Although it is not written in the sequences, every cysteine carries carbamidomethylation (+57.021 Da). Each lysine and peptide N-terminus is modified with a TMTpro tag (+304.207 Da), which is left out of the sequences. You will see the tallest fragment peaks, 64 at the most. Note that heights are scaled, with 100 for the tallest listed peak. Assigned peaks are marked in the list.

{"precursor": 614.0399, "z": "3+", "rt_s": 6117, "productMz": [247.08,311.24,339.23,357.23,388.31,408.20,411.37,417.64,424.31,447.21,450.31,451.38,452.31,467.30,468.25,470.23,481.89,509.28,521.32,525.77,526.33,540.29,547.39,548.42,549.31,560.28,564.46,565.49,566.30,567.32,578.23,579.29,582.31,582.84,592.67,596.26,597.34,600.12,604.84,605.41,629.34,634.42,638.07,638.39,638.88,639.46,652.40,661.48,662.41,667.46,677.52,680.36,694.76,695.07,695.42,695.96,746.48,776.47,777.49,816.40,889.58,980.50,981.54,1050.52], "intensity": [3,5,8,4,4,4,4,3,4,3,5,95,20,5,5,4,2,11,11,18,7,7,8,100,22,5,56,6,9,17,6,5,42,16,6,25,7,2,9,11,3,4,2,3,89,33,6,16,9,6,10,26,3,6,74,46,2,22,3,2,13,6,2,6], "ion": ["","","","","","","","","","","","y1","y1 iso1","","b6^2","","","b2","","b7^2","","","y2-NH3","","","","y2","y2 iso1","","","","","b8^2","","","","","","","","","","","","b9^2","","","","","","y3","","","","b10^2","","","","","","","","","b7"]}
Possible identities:
#1 GFPESLDLLLK, secure
Modifications: only the fixed ones
Theoretical neutral mass: 1839.1003 Da
Mass error: -1.3 ppm
Share of listed intensity explained: 45%
Cleavages seen: 6 of 10
Source protein: Putative alkanal monooxygenase (Luciferase) (KY5_5507c, A0A291QGF1)
Residues: 127-137
Order not shown by the fragments: G1-F2, P3-L6

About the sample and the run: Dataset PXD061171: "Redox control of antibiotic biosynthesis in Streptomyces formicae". The sample comes from Streptomyces formicae. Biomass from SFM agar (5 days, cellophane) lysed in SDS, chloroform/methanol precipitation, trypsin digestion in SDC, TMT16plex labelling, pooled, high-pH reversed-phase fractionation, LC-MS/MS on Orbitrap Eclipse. Recorded for this sample: material: whole-cell biomass; medium: SFM agar; time: 5 days growth. The protease here was trypsin. Tandem mass spectra were obtained on Orbitrap Eclipse by means of CID fragmentation. Fragment m/z values are accurate only to about 0.5.